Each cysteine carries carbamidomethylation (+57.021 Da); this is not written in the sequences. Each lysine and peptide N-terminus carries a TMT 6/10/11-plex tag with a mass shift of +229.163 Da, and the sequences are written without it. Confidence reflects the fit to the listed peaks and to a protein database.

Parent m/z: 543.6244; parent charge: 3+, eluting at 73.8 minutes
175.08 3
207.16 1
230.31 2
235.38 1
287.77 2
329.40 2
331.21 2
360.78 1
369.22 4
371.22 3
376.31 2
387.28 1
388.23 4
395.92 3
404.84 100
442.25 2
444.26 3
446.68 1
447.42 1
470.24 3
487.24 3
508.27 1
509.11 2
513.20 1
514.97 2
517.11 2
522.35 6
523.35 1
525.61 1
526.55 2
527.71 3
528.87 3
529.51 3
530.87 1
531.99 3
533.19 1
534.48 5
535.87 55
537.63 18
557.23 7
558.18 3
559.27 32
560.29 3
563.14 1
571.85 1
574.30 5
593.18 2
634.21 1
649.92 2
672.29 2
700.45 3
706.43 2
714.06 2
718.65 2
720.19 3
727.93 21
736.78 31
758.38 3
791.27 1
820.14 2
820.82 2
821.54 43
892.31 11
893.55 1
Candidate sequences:
  TIDFDAYSVGRR | confident, 99%
PTMs: only the fixed ones; Theoretical neutral mass: 1627.8521 Da; Mass error: -0.5 ppm; Backbone bonds with an ion: 9 of 11; Source protein: Dihydropyrimidinase-related protein 1 (Crmp1, Q6P1J1); Protein positions: 47-58
Peak labels: y1+ 175.08 | y5++ 287.77 | y6++ 369.22 | y3-NH3+ 371.22 | y3+ 388.23 | y7++ 404.84 | b2+ 444.26 | y4-NH3+ 470.24 | y4+ 487.24 | y9++ 535.87 | precursor-H2O+++ 537.63 | y5-NH3+ 557.23 | y5-NH3+ iso1 558.18 | b3+ 559.27 | b3+ iso1 560.29 | y5+ 574.30 | b4+ 706.43 | b11++ 727.93 | b5+ 821.54 | b6+ 892.31

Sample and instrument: Material from Mus musculus was analysed. Digested with trypsin. Ion dissociation was performed by CID. The fragment scans are low resolution (about ±0.5 m/z).